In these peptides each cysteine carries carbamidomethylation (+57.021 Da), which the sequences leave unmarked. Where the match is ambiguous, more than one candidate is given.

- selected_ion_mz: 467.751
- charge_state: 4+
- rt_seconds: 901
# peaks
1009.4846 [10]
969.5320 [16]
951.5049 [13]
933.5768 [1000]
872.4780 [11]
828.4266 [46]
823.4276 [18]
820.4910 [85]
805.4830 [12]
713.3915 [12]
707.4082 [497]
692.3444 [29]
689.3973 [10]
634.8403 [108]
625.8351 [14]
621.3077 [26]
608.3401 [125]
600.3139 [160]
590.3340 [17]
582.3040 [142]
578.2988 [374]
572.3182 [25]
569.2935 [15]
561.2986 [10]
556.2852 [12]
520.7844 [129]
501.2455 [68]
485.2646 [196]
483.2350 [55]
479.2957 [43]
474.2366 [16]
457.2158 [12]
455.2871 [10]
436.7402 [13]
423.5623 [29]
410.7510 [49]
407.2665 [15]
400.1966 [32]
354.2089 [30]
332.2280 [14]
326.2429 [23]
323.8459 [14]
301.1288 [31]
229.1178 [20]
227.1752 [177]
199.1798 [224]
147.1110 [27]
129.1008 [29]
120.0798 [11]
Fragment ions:
- y1, 147.1110
- y3, 407.2665
- y7, 872.4780
- y7++, 436.7402
- y8, 969.5320
- y8++, 485.2646
- y8+++, 323.8459
- y9++, 520.7844
- y10++, 578.2988
- y11++, 634.8403
- y11+++, 423.5623
- b2, 301.1288
- b3, 400.1966
- b4, 501.2455
- b5, 600.3139
- b6, 713.3915
- b7, 828.4266
- y1-H2O, 129.1008
- y8-H2O, 951.5049
- y10-H2O++, 569.2935
- y11-H2O++, 625.8351
- b4-H2O, 483.2350
- b5-H2O, 582.3040
- a5, 572.3182
- immonium F, 120.0798
Match: YHVTVIDAPGHRDFIK
Assignment confidence: 0.99
Formula: C86H130N24O23
Calculated mass: 1866.9741 Da
Matched intensity: 39%
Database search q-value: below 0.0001
Precursor neutral mass: 1866.975 Da
Likely also present: LLVEFGKK (2+), giving b2 227.1752, b3 326.2429, y3 332.2280, b4 455.2871, y4 479.2957, y5 608.3401, y6 707.4082, y7 820.4910

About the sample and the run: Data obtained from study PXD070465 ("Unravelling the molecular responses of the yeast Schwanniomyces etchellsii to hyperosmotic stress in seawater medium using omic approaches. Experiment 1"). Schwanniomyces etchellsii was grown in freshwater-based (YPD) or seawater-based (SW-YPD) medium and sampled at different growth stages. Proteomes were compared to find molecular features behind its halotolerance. Sample conditions: organism: Schwanniomyces etchellsii; strain: CECT 11406; material: yeast cells. enzyme=trypsin. Tandem mass spectra were obtained on TripleTOF 6600+.